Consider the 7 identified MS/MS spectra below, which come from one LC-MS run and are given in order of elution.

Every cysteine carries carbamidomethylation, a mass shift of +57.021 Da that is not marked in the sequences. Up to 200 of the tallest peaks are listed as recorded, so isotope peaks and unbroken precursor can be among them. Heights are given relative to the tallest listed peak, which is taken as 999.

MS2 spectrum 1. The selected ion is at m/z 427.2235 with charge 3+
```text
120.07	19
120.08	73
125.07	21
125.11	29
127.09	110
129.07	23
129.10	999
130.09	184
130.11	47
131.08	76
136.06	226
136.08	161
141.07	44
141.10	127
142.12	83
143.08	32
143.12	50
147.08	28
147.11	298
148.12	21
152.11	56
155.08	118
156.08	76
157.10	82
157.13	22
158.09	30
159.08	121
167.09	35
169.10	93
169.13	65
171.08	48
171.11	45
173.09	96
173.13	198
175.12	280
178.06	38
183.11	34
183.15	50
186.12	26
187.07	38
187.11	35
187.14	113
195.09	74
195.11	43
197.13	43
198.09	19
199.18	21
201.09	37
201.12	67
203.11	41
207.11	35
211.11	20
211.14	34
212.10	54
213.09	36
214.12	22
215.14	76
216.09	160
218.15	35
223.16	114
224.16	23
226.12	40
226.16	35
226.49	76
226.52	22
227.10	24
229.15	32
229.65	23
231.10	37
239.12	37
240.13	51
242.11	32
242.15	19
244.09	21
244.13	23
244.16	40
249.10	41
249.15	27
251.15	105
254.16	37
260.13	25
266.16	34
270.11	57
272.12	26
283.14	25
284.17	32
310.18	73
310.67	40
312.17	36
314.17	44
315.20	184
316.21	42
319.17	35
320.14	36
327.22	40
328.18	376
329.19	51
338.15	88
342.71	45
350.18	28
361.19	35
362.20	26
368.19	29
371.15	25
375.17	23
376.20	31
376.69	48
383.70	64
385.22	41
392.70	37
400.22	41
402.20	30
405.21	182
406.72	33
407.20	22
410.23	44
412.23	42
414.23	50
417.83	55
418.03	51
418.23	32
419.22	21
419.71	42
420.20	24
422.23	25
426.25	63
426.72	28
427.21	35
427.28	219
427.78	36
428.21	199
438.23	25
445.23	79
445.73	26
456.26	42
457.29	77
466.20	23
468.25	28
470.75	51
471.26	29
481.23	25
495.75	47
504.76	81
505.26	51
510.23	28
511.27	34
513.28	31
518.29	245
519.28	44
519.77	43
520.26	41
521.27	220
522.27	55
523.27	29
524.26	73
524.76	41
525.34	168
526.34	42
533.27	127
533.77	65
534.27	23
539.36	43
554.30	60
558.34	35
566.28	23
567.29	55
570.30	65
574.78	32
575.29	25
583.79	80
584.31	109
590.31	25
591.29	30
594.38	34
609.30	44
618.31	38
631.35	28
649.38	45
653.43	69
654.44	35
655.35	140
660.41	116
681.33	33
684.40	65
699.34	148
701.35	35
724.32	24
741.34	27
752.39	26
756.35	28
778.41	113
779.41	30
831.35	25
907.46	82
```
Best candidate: LTGTEEKPNYK
Match confidence: 99%
Competing matches: none in contention
Labelled peaks:
  129.10 y(1)-18
  147.11 y(1)
  521.27 y(4)
  130.09 y(1)-17
  136.08 immonium Y
  533.27 y(9)(2+)
  187.14 a(2)
  778.41 y(6)
  907.46 y(7)
  504.76 y(8)(2+)
  583.79 y(10)(2+)
  445.23 y(7)-18(2+)
  215.14 b(2)
  310.18 y(2)
  524.26 y(9)-18(2+)
  533.77 y(9)(2+)+i
  522.27 y(4)+i
  505.26 y(8)(2+)+i
  495.75 y(8)-18(2+)
  130.11 y(1)-18+i
  649.38 y(5)
  197.13 b(2)-18
  524.76 y(9)-18(2+)+i
  244.16 a(3)
  574.78 y(10)-18(2+)
  242.11 int TGT-18
  523.27 y(4)+2i
  445.73 y(7)-18(2+)+i
  260.13 int TGT
  534.27 y(9)(2+)+2i
  375.17 int PNY
  148.12 y(1)+i

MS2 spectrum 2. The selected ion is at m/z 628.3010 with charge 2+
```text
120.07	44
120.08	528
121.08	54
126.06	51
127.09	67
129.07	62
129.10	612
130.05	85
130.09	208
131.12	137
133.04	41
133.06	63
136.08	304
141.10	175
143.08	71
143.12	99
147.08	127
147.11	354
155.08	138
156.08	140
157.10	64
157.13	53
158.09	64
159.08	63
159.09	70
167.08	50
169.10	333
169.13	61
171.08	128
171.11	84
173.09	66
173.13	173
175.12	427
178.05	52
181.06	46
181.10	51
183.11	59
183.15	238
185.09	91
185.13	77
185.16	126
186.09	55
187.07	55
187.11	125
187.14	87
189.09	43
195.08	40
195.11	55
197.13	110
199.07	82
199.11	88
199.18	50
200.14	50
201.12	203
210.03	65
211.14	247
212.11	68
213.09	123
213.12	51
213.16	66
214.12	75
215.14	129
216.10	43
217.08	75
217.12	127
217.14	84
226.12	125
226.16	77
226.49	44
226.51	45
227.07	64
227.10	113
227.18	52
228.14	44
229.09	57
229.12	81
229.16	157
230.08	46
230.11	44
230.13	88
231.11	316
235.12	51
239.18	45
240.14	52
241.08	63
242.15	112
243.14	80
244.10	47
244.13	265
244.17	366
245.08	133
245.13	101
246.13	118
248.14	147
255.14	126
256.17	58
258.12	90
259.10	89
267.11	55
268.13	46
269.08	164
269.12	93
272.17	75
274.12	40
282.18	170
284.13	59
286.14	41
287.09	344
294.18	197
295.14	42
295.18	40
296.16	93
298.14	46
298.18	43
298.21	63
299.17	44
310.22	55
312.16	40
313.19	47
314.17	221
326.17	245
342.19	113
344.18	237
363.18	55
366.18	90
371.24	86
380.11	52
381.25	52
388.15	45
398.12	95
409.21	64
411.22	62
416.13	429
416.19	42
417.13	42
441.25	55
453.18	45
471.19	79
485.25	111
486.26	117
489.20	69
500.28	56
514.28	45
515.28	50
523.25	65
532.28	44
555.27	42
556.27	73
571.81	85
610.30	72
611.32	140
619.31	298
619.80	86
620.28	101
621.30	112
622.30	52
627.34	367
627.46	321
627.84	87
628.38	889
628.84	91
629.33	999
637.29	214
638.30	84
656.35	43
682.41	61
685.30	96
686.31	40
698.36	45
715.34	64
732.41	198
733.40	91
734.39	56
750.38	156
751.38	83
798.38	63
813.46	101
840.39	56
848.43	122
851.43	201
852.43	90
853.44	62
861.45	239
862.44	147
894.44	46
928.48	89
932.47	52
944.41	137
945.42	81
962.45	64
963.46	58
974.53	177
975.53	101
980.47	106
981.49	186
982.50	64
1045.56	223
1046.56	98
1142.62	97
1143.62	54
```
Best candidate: QFETLNNDFK
Match confidence: 99%
Competing matches: none in contention
Labelled peaks:
  129.10 y(1)-18
  120.08 immonium F
  147.11 y(1)
  619.31 b(5)
  637.29 y(5)
  130.09 y(1)-17
  851.43 y(7)
  294.18 y(2)
  750.38 y(6)
  248.14 a(2)
  944.41 b(8)-18
  980.47 y(8)
  852.43 y(7)+i
  258.12 b(2)-18
  638.30 y(5)+i
  751.38 y(6)+i
  945.42 b(8)-18+i
  489.20 b(4)-17
  523.25 y(4)
  715.34 b(6)-18
  409.21 y(3)
  962.45 y(8)-18
  853.44 y(7)+2i
  963.46 y(8)-18+i
  121.08 immonium F+i
  388.15 b(3)-17
  555.27 y(9)-18(2+)
  295.18 y(2)+i

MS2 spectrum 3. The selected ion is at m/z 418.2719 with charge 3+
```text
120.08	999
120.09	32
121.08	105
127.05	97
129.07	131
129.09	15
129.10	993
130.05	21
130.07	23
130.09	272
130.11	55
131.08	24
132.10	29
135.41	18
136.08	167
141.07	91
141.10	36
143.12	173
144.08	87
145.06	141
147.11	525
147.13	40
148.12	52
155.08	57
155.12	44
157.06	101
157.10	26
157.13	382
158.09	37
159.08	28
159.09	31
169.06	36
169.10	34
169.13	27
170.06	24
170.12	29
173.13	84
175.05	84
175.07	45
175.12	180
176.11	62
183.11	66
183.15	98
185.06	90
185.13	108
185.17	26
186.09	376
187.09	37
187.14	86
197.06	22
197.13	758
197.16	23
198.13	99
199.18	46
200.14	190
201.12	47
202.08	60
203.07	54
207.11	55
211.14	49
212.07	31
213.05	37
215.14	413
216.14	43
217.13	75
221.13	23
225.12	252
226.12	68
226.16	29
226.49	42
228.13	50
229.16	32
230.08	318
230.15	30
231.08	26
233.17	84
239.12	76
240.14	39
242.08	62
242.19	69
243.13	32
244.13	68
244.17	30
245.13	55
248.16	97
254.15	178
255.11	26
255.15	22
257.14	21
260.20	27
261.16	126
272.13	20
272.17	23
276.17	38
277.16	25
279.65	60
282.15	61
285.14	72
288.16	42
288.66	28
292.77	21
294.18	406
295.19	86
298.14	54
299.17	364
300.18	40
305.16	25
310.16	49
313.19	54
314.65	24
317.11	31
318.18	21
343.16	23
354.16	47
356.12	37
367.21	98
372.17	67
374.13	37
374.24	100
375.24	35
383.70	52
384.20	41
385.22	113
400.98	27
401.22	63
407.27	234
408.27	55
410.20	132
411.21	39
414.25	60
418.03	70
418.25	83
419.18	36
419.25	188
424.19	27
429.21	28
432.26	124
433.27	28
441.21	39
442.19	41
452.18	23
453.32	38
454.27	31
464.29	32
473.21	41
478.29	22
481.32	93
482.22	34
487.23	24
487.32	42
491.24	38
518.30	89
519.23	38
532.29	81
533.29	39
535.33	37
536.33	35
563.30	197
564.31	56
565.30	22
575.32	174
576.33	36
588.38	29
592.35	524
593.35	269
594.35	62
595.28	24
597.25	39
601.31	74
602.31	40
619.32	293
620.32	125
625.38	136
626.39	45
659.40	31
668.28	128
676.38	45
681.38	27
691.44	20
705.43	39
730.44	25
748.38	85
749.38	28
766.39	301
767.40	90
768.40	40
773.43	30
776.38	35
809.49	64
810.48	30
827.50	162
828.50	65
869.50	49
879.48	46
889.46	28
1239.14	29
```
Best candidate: ALLKPAATLLNK
Match confidence: 90%
Competing matches: none in contention
Labelled peaks:
  129.10 y(1)-18
  147.11 y(1)
  157.13 a(2)
  130.09 y(1)-17
  827.50 y(8)
  261.16 y(2)
  185.13 b(2)
  374.24 y(3)
  244.13 y(2)-17
  828.50 y(8)+i
  809.49 y(8)-18
  414.25 y(8)(2+)
  148.12 y(1)+i
  487.32 y(4)
  375.24 y(3)+i
  810.48 y(8)-17
  244.17 y(4)(2+)
  588.38 y(5)
  131.08 y(2)(2+)

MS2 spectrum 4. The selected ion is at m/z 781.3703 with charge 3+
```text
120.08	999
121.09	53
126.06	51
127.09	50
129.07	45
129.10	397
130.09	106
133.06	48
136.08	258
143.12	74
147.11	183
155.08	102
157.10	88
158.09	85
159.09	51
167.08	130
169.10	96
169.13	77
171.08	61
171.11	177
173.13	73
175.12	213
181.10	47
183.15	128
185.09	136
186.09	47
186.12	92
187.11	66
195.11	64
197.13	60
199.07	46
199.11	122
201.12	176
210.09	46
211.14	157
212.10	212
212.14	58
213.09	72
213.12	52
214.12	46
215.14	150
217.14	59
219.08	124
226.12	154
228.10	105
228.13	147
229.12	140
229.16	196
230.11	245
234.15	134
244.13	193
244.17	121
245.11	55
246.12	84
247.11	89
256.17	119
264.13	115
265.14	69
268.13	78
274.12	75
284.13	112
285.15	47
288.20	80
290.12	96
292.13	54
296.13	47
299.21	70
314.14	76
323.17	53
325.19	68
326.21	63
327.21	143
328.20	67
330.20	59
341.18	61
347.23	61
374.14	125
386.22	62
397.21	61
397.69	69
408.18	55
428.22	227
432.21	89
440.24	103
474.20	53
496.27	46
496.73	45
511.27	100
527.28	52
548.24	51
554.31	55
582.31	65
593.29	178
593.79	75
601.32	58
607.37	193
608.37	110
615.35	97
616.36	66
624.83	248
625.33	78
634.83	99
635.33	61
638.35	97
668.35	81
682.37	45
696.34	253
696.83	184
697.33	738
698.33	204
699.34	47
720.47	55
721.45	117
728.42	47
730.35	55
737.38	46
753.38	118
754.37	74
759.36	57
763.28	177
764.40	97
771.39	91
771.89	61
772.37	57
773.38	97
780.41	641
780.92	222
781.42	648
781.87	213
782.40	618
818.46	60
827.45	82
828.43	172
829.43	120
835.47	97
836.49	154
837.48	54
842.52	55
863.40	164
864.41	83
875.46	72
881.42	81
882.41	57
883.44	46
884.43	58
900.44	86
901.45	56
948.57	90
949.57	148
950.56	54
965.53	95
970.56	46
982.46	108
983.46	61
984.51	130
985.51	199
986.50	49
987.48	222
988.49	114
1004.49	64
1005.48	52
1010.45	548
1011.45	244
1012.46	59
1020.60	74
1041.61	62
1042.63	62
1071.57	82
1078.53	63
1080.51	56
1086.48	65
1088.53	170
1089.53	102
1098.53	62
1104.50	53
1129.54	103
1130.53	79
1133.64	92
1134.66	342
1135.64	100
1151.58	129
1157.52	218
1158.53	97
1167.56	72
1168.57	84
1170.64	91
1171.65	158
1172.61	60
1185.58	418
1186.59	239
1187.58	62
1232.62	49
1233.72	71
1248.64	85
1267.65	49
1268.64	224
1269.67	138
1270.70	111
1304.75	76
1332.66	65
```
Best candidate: RPAADADPSEFPTSFDYNTLK
Match confidence: 99%
Competing matches: none in contention
Labelled peaks:
  120.08 immonium F
  697.33 b(7)
  1010.45 b(10)
  1185.58 y(10)
  129.10 y(1)-18
  136.08 immonium Y
  1011.45 b(10)+i
  1186.59 y(10)+i
  987.48 y(8)
  1157.52 b(11)
  698.33 b(7)+i
  147.11 y(1)
  593.29 y(10)(2+)
  1088.53 y(9)
  863.40 b(9)-18
  753.38 y(6)
  988.49 y(8)+i
  982.46 a(10)
  130.09 y(1)-17
  1129.54 a(11)
  1089.53 y(9)+i
  511.27 b(5)
  1158.53 b(11)+i
  638.35 y(5)
  432.21 b(9)-18(2+)
  900.44 y(7)
  1168.57 y(10)-18+i
  881.42 b(9)
  1130.53 a(11)+i
  314.14 int PSE
  593.79 y(10)(2+)+i
  1167.56 y(10)-18
  397.69 b(8)(2+)
  582.31 b(6)
  1332.66 y(11)
  1187.58 y(10)+2i
  983.46 a(10)+i
  1012.46 b(10)+2i
  901.45 y(7)+i
  554.31 a(6)
  121.09 immonium F+i
  296.13 int PSE-18
  496.73 b(10)-18(2+)

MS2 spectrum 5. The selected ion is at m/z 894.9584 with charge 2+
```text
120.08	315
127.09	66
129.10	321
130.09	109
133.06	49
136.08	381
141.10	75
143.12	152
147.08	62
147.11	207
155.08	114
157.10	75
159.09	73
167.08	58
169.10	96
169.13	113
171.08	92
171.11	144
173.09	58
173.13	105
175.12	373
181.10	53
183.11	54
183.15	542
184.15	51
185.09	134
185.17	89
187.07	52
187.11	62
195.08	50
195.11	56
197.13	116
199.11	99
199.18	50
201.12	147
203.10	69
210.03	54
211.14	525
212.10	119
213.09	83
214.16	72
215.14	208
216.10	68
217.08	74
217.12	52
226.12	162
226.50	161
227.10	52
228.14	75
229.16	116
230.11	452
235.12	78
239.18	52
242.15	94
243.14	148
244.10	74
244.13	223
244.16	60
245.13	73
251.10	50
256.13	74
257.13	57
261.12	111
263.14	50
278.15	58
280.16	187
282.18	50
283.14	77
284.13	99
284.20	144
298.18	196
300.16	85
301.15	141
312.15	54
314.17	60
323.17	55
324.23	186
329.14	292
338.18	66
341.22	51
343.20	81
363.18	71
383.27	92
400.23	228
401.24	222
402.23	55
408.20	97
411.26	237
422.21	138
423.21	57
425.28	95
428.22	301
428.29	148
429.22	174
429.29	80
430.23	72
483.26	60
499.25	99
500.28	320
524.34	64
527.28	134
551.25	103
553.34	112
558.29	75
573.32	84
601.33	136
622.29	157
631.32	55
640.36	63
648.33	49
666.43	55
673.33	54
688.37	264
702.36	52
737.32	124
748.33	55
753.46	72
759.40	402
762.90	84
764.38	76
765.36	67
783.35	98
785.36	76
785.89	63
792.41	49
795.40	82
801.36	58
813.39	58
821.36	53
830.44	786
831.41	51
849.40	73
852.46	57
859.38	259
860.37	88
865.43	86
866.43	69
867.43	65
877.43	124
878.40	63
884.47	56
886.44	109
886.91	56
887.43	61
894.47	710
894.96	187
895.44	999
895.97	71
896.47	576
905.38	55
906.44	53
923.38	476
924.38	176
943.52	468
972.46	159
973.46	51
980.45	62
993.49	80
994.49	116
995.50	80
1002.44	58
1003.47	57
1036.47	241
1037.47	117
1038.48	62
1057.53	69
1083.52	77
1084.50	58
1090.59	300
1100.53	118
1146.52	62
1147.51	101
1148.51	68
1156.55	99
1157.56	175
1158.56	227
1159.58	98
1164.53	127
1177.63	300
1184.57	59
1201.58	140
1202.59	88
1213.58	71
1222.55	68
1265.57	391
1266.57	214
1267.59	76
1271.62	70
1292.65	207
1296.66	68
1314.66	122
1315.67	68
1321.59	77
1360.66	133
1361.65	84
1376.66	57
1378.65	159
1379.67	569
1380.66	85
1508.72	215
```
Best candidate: ISPILTQIGEDAEM(ox)QK
Match confidence: 99%
Competing matches: none in contention
Labelled peaks:
  923.38 y(8)
  1265.57 y(11)
  129.10 y(1)-18
  859.38 y(8)-64
  1036.47 y(9)
  411.26 b(4)
  1266.57 y(11)+i
  147.11 y(1)
  298.18 b(3)
  280.16 b(3)-18
  894.96 parent(2+)
  924.38 y(8)+i
  1378.65 y(12)
  972.46 y(9)-64
  622.29 y(5)
  201.12 b(2)
  1201.58 y(11)-64
  422.21 y(3)
  1360.66 y(12)-18
  1164.53 y(10)
  737.32 y(6)
  1314.66 y(12)-64
  1100.53 y(10)-64
  1037.47 y(9)+i
  130.09 y(1)-17
  886.44 parent-17(2+)
  173.13 a(2)
  551.25 y(4)
  1147.51 y(10)-17
  383.27 a(4)
  1202.59 y(11)-64+i
  1361.65 y(12)-18+i
  558.29 y(5)-64
  753.46 b(7)
  1315.67 y(12)-64+i
  1148.51 y(10)-17+i
  524.34 b(5)
  785.89 y(14)-18(2+)
  1038.48 y(9)+2i
  1146.52 y(10)-18
  423.21 y(3)+i
  905.38 y(8)-18
  183.11 b(2)-18

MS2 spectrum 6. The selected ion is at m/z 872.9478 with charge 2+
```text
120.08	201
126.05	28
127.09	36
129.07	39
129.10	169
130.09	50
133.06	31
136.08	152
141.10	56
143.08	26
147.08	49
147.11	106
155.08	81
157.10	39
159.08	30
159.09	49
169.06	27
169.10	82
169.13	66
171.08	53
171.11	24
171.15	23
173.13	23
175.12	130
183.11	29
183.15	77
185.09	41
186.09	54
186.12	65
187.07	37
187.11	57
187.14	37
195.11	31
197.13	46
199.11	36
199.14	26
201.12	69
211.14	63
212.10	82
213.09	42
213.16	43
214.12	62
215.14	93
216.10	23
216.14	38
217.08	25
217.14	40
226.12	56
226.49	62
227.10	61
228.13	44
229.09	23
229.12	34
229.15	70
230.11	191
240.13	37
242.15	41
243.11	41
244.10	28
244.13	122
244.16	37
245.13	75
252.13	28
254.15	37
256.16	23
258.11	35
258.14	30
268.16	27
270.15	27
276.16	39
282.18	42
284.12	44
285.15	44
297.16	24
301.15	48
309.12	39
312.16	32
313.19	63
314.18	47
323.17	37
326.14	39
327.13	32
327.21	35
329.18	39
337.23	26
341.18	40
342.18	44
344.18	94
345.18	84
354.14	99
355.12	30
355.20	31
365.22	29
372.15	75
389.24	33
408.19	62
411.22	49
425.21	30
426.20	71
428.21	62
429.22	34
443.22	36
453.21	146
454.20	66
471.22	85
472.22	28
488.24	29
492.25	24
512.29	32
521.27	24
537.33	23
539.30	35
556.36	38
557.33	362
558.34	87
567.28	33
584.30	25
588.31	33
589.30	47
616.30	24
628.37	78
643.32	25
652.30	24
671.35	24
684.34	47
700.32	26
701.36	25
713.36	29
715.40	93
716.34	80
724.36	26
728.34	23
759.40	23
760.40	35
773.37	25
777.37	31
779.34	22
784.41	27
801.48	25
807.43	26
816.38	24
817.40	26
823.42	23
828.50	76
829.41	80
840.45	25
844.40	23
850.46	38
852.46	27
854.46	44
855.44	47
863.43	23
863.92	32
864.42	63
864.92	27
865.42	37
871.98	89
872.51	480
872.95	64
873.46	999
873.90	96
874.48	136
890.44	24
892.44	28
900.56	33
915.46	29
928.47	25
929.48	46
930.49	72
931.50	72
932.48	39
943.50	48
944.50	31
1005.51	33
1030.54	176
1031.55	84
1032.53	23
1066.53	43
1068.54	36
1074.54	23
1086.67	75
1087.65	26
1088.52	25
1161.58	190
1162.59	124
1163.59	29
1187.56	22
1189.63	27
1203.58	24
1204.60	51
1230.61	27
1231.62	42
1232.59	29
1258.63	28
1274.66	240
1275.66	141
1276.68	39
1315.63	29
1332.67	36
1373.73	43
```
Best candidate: EGANVLMSDISAPALEK
Match confidence: 99%
Competing matches: none in contention
Labelled peaks:
  557.33 y(5)
  1274.66 y(12)
  230.11 a(3)
  1161.58 y(11)
  1030.54 y(10)
  129.10 y(1)-18
  453.21 b(5)-18
  1275.66 y(12)+i
  147.11 y(1)
  354.14 b(4)-18
  715.40 y(7)
  558.34 y(5)+i
  471.22 b(5)
  1031.55 y(10)+i
  628.37 y(6)
  372.15 b(4)
  454.20 b(5)-17
  872.95 parent(2+)
  864.42 parent-17(2+)
  130.09 y(1)-17
  411.22 int PALE
  943.50 y(9)
  285.15 int ANV
  342.18 int GANV
  1373.73 y(13)
  282.18 int PAL
  243.11 int GAN
  276.16 y(2)
  187.07 b(2)
  865.42 parent-17(2+)+2i
  240.13 int APA
  443.22 a(5)
  258.11 b(3)
  567.28 b(6)-17
  389.24 y(3)
  944.50 y(9)+i
  258.14 y(2)-18
  159.08 a(2)
  355.12 b(4)-17
  472.22 b(5)+i
  864.92 parent-17(2+)+i
  169.06 b(2)-18
  584.30 b(6)

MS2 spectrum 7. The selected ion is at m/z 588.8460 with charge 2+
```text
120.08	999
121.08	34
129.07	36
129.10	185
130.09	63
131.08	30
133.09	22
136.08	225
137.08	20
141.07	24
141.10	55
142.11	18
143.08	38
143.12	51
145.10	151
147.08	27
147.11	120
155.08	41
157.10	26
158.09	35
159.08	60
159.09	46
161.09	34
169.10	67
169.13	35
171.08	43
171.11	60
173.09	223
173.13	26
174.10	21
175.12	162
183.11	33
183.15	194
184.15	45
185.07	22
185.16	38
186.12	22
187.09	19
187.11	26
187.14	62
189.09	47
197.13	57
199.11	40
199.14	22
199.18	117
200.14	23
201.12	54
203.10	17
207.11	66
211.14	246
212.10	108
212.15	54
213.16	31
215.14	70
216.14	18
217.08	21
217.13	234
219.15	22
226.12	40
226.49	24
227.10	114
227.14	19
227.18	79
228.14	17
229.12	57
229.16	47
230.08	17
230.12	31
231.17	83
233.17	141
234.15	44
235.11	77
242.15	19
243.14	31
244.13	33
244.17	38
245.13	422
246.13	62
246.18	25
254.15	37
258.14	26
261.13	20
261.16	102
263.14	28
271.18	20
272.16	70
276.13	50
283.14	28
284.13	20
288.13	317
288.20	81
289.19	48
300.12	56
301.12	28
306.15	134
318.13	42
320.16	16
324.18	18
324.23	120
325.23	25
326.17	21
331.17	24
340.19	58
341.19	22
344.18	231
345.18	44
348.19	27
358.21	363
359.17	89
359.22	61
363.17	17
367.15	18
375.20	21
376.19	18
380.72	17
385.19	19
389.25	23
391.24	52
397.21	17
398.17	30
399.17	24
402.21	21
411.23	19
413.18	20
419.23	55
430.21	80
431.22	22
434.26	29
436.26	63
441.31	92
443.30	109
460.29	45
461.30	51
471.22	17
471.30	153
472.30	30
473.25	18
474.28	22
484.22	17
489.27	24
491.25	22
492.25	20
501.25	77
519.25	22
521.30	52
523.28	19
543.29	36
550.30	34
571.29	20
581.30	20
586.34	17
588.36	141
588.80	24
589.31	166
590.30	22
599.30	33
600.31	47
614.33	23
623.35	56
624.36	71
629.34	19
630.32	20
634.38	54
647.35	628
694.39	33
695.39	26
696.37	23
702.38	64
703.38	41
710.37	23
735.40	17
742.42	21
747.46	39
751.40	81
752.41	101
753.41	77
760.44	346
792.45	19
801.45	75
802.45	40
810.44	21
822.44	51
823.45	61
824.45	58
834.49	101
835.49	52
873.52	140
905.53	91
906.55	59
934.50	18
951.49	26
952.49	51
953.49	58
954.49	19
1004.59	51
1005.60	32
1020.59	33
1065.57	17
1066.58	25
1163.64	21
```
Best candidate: TAVASLLSSISK
Match confidence: 90%
Competing matches: none in contention
Labelled peaks:
  173.09 b(2)
  129.10 y(1)-18
  145.10 a(2)
  147.11 y(1)
  834.49 y(8)
  905.53 y(9)
  272.16 b(3)
  130.09 y(1)-17
  634.38 y(6)
  521.30 y(5)
  835.49 y(8)+i
  1004.59 y(10)
  234.15 y(2)
  155.08 b(2)-18
  747.46 y(7)
  244.17 a(3)
  254.15 b(3)-18
  1005.60 y(10)+i
  434.26 y(4)
  174.10 b(2)+i
  216.14 y(2)-18

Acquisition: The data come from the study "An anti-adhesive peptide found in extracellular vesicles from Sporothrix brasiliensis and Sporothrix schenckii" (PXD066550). Species: Sporothrix sp. Digest: trypsin. The mass spectrometer used was Orbitrap Exploris 480, with HCD as the fragmentation method.